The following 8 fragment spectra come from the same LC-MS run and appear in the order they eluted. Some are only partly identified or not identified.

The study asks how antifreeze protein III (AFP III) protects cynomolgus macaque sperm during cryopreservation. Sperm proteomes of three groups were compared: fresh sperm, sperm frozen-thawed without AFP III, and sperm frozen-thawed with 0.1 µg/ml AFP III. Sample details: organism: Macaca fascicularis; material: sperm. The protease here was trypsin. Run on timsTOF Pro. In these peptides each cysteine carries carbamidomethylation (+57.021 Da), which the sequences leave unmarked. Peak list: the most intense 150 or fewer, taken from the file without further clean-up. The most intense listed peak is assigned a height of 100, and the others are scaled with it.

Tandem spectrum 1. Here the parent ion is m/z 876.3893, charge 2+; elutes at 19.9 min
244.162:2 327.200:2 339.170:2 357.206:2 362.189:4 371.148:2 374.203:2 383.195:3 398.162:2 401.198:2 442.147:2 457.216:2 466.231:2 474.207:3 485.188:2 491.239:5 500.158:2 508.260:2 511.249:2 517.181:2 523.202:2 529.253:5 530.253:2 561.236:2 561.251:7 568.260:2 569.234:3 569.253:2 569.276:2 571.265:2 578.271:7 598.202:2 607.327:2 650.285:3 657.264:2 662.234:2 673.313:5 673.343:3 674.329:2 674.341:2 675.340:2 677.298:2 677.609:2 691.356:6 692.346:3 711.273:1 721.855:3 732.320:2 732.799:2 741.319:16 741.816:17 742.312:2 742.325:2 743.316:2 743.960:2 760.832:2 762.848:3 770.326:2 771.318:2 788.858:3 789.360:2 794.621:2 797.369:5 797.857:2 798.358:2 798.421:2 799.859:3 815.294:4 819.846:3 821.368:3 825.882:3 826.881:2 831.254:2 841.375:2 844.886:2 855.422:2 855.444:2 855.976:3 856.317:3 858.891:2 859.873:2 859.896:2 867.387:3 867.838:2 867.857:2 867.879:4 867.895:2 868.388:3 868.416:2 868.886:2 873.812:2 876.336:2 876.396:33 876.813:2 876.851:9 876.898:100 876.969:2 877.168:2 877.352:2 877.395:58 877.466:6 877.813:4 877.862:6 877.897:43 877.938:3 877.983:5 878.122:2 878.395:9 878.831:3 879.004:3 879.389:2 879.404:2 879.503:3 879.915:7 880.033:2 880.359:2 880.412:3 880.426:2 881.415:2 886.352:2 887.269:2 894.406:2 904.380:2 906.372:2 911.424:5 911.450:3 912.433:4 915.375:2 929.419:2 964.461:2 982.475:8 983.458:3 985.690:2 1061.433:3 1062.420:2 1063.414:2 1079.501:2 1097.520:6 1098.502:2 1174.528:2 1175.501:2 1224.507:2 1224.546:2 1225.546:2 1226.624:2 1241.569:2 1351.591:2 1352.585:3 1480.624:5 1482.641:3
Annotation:
  244.162 a3
  383.195 b4-H2O
  401.198 b4
  474.207 y4-NH3
  491.239 y4
  511.249 b5-H2O
  529.253 b5
  530.253 b5 isotope
  561.251 y5-NH3
  568.260 b6-H2O
  569.253 b6-NH3
  578.271 y5
  673.313 b7
  673.343 y6-H2O
  674.329 y6-NH3
  674.341 y6-H2O isotope
  691.356 y6
  732.320 y14-NH3++
  742.325 a8
  770.326 b8
  788.858 y15-NH3++
  789.360 y15-NH3++ isotope
  797.369 y15++
  825.882 y16++
  841.375 b9
  867.387 precursor-H2O++
  867.879 precursor-NH3++
  868.388 precursor-NH3++ isotope
  868.886 precursor-NH3++ 2nd isotope
  876.396 precursor++
  880.359 b10-H2O
  894.406 y8-NH3
  911.450 y8
  964.461 y9-H2O
  982.475 y9
  1061.433 b11
  1079.501 y10
  1174.528 b12
  1351.591 y13
  1480.624 y14
Candidate: TGIEQGSD[-18.0106]AGYLSESQK 0.50; else TGIEQGS[-18.0106]DAGYLSESQK 0.25; else TGIE[-18.0106]QGSDAGYLSESQK 0.05; else none of these 0.20

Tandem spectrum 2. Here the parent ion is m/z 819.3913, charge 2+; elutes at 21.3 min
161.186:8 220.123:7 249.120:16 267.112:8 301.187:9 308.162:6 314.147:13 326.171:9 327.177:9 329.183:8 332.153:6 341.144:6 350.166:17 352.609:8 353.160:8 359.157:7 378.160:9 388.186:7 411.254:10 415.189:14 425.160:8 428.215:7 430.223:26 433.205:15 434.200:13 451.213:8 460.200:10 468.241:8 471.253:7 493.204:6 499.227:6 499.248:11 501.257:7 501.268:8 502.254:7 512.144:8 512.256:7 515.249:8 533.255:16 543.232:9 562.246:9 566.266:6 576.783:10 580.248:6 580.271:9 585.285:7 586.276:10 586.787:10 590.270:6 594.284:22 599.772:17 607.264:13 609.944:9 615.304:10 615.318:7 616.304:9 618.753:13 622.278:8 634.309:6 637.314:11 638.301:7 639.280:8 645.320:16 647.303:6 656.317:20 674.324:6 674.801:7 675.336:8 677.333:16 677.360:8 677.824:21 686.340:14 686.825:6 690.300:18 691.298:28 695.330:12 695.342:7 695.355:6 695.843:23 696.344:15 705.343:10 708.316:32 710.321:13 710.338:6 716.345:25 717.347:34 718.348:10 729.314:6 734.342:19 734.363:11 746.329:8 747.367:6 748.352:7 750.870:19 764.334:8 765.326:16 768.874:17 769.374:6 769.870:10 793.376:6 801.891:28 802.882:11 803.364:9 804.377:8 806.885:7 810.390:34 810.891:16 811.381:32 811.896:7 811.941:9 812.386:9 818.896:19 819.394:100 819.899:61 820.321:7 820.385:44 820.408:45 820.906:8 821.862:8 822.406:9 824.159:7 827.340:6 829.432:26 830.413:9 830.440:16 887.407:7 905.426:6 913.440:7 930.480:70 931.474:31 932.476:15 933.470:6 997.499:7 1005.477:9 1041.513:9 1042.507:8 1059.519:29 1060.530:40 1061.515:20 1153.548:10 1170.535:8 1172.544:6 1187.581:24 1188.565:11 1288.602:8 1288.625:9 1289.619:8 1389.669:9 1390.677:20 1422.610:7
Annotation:
  249.120 b2
  301.187 y3
  332.153 b3-H2O
  350.166 b3
  430.223 y4
  433.205 b4-H2O
  451.213 b4
  460.200 internal-TTQE
  501.268 y5
  562.246 b5-NH3
  585.285 y11-H2O++
  594.284 y11++
  615.304 y6
  686.340 y13-H2O++
  686.825 y13-NH3++
  690.300 b6-H2O
  691.298 b6-NH3
  695.342 y13++
  708.316 b6
  716.345 y7
  768.874 y14++
  769.374 y14++ isotope
  769.870 y14++ 2nd isotope
  810.390 precursor-H2O++
  810.891 precursor-H2O++ isotope
  819.394 precursor++
  819.899 precursor++ isotope
  820.408 precursor++ 2nd isotope
  820.906 precursor++ 3rd isotope
  829.432 y8
  830.440 y8 isotope
  905.426 b8-NH3
  913.440 y9-NH3
  930.480 y9
  1005.477 b9-H2O
  1041.513 y10-H2O
  1059.519 y10
  1170.535 y11-NH3
  1187.581 y11
  1288.625 y12
  1289.619 y12 isotope
  1389.669 y13
Candidate: TFTTQETITNAET[-18.0106]AK 0.85; else none of these 0.15
Chemical formula: C70H112N18O27; Residues the ladder does not order: T13-K15

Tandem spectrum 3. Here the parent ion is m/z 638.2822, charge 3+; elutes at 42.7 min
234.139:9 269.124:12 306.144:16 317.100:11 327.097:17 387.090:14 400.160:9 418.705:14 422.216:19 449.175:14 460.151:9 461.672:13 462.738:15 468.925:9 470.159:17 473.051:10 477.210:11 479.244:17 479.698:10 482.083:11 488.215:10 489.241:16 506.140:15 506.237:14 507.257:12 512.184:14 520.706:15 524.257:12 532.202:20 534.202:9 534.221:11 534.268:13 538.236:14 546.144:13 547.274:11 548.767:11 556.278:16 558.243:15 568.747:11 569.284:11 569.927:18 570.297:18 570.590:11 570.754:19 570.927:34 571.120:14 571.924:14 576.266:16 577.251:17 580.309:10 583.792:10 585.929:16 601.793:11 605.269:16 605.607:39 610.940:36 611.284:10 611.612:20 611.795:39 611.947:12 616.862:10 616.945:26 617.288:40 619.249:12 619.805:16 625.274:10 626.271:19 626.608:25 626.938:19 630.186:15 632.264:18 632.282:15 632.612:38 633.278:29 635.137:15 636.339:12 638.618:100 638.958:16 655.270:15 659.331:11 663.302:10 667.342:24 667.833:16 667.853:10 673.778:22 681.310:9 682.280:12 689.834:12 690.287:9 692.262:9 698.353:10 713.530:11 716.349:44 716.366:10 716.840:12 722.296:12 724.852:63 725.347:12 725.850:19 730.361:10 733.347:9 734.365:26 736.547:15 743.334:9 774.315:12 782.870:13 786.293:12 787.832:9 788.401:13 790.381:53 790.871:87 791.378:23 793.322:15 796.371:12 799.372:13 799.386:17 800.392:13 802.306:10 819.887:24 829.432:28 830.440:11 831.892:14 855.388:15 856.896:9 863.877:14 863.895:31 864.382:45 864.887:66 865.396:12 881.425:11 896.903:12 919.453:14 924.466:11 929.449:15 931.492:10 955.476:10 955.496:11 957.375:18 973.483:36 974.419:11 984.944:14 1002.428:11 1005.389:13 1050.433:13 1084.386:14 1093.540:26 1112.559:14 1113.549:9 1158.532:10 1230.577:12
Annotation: -
Candidate: no confident match

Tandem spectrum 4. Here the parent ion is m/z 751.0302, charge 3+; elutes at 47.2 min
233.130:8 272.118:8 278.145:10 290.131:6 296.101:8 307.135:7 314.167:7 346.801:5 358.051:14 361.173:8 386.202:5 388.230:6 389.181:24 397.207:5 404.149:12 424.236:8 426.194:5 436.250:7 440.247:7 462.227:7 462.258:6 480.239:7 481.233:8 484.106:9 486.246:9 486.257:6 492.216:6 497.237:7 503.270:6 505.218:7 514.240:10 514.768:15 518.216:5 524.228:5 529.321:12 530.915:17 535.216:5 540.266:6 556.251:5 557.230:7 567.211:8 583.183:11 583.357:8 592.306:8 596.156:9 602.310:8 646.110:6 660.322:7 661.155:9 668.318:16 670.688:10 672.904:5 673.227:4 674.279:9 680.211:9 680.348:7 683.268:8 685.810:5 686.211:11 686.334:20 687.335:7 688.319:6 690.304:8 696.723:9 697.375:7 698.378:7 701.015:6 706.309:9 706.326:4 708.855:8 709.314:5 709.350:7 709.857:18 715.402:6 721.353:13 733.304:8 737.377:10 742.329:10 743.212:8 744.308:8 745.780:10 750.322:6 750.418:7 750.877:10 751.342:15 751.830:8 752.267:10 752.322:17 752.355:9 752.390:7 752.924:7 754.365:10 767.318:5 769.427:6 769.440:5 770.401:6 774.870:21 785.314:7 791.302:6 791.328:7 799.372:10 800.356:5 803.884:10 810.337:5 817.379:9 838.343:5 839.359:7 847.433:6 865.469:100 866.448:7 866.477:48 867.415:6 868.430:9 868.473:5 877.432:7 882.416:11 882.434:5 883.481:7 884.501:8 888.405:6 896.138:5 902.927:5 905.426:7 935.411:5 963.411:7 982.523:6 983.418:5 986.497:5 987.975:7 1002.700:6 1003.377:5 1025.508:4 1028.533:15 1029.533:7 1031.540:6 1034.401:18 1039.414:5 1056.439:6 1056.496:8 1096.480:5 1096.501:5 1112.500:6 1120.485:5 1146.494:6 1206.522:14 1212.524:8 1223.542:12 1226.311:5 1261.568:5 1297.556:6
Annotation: -
Candidate: none found

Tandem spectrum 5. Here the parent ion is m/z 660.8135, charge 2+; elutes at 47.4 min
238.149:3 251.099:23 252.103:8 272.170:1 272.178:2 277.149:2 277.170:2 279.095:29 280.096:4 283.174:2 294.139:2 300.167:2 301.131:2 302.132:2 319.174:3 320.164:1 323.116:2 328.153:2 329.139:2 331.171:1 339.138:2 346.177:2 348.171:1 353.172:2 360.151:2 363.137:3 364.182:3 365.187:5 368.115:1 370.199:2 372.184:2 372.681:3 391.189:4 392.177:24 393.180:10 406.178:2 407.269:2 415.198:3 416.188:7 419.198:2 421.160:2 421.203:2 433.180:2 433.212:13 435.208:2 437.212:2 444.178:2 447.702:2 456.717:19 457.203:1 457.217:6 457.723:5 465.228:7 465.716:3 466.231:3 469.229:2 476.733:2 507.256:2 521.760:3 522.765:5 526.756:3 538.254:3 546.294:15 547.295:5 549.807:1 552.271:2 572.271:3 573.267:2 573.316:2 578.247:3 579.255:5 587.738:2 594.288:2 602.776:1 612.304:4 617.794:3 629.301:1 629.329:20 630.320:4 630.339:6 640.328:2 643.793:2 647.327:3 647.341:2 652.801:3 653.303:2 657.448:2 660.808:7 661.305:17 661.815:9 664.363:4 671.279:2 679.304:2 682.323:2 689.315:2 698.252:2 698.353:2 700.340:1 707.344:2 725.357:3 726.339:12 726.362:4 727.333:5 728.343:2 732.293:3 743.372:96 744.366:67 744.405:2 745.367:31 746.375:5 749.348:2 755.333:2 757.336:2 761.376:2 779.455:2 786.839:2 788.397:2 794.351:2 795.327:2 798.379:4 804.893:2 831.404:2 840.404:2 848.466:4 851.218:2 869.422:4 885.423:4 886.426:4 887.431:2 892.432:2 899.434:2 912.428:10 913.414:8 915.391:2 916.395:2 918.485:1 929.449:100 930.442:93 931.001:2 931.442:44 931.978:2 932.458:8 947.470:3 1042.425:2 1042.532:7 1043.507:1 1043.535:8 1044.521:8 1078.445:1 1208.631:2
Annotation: -
Candidate: none found

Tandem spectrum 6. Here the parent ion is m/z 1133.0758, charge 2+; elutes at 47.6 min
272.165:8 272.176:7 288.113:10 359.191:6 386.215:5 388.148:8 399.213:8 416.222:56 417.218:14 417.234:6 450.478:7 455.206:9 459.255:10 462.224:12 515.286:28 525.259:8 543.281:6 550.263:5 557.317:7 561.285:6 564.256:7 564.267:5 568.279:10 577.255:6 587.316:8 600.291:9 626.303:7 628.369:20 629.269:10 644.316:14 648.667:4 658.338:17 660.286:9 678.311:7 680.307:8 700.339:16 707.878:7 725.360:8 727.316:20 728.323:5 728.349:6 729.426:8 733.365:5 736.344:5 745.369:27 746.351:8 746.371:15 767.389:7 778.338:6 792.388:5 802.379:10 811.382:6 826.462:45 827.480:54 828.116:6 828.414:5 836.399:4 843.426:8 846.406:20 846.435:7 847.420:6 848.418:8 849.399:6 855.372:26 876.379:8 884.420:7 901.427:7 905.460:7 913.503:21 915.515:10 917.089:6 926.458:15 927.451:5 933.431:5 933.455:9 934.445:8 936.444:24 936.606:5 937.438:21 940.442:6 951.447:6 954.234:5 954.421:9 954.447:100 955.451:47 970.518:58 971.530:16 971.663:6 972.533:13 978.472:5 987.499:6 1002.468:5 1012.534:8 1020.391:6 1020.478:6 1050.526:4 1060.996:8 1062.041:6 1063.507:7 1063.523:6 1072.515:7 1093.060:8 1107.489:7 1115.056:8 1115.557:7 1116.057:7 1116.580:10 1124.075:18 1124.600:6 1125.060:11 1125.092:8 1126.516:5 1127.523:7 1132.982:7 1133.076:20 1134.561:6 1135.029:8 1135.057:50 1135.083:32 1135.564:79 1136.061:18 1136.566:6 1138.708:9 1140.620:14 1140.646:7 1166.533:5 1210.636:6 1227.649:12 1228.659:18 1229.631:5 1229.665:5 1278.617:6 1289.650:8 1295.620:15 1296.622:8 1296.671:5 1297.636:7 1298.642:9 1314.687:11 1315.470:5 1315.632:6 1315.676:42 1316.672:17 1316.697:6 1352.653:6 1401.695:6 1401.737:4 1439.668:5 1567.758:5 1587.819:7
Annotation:
  272.176 y2
  359.191 b3
  416.222 y4
  515.286 y5
  543.281 b5-H2O
  561.285 b5
  628.369 y6
  644.316 b6-H2O
  729.426 y7
  745.369 b7-H2O
  746.371 b7-H2O isotope
  826.462 y8
  846.406 b8-H2O
  913.503 y9
  933.455 b9-H2O
  951.447 b9
  970.518 y10
  1020.478 b10-H2O
  1107.489 b11-H2O
  1124.075 precursor-H2O++
  1133.076 precursor++
  1140.646 y12
  1210.636 y13-NH3
  1227.649 y13
  1228.659 y13 isotope
  1229.665 y13 2nd isotope
  1295.620 b13
  1296.622 b13 isotope
  1296.671 y14-H2O
  1297.636 b13 2nd isotope
  1298.642 b13 3rd isotope
  1314.687 y14
  1352.653 b14
  1401.737 y15
  1439.668 b15
Candidate: [+43.0058]-TTITTTTTSSSGLGSPTIVGSPR 0.80; else none of these 0.20

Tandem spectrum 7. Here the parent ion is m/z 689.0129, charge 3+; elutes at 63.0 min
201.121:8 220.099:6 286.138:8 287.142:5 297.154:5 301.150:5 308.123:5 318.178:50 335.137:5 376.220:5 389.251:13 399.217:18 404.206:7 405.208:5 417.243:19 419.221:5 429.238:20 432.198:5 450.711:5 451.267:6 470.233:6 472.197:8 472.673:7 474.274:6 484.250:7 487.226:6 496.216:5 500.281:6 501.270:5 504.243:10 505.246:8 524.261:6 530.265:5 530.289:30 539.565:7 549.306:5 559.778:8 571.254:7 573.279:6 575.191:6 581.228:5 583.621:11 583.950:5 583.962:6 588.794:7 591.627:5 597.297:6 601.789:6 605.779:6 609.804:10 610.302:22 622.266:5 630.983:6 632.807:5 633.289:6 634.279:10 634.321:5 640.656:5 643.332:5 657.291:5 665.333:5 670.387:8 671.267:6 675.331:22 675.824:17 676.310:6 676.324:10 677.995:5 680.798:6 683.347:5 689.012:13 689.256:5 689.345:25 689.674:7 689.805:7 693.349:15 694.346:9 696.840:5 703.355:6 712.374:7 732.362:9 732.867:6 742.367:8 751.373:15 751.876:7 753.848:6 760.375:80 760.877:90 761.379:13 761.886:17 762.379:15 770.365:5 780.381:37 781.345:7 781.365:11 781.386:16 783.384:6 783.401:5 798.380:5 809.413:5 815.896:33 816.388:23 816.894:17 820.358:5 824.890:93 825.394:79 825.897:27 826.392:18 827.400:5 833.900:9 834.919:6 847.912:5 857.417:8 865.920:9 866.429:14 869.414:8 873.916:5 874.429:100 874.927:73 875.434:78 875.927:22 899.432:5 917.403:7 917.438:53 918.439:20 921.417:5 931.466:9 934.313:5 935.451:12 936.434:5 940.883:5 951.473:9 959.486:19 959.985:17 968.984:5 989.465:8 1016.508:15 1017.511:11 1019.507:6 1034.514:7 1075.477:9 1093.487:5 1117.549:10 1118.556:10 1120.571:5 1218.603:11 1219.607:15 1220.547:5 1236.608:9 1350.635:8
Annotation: -
Candidate: not identified

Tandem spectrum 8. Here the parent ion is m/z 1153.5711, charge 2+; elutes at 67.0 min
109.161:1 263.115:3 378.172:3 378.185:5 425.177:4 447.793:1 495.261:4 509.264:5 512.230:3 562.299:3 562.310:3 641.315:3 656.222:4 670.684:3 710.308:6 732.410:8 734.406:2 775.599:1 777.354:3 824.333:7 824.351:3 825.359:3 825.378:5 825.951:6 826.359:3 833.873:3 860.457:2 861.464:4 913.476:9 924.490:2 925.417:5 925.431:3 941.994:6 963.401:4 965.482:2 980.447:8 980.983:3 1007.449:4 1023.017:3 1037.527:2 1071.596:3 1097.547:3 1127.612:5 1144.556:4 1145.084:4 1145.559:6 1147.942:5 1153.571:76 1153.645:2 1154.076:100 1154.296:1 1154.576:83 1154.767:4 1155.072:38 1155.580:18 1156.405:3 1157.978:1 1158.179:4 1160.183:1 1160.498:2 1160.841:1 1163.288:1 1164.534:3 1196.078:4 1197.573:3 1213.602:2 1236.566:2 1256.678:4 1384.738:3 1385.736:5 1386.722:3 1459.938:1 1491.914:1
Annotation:
  378.185 y3
  425.177 b3
  562.299 y5
  732.410 y7
  824.351 b8
  825.359 b8 isotope
  826.359 b8 2nd isotope
  860.457 y9
  963.401 b10-NH3
  980.447 b10
  1023.017 y22++
  1127.612 y12
  1144.556 precursor-H2O++
  1145.084 precursor-NH3++
  1153.571 precursor++
  1154.076 precursor++ isotope
  1154.576 precursor++ 2nd isotope
  1155.072 precursor++ 3rd isotope
  1236.566 b13
Candidate: NFYGGN[+0.9840]GIVGAQGPLGAGIALACK 0.80; else NFYGGNGIVGAQ[+0.9840]GPLGAGIALACK 0.10